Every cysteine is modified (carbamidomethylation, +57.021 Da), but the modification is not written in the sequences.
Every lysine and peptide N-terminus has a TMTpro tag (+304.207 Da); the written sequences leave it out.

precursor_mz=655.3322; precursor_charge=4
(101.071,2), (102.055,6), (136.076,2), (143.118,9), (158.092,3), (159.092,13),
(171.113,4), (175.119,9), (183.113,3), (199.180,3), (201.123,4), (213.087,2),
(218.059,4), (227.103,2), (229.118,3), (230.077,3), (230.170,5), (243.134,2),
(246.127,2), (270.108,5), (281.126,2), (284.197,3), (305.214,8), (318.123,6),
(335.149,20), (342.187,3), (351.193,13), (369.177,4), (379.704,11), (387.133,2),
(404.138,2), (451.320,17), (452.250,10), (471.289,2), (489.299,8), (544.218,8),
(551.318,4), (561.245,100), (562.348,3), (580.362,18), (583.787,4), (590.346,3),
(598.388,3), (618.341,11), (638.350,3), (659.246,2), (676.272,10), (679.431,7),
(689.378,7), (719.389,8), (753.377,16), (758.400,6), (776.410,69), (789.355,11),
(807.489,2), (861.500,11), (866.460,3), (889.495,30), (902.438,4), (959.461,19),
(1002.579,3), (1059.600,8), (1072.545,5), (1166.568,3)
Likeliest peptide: M(ox)VSDINN(deam)AWGCLEQVEK (50%); else M(ox)VSDIN(deam)NAWGCLEQVEK (45%)
Organism: Homo sapiens
Neutral mass: 2617.300 Da
Marked peaks under the best match:
- 101.07: imm Q
- 102.06: imm E
- 159.09: imm W
- 305.21: tag ion
- 451.32: y1
- 452.25: b1
- 551.32: b2
- 562.35: y2-H2O
- 580.36: y2
- 638.35: b3
- 679.43: y3
- 689.38: b4-CH4SO
- 753.38: b4
- 807.49: y4
- 866.46: b5
- 1166.57: b8

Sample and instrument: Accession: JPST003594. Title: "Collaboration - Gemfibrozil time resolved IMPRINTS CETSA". Species: Homo sapiens. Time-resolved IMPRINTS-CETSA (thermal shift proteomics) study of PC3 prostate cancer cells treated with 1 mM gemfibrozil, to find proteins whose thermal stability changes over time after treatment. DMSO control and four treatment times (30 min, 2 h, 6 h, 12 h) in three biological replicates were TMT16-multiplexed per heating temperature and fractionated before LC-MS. Sample details: strain: PC3; fraction: 7. enzyme=trypsin. Fragmentation was carried out by HCD, with Q Exactive as the instrument.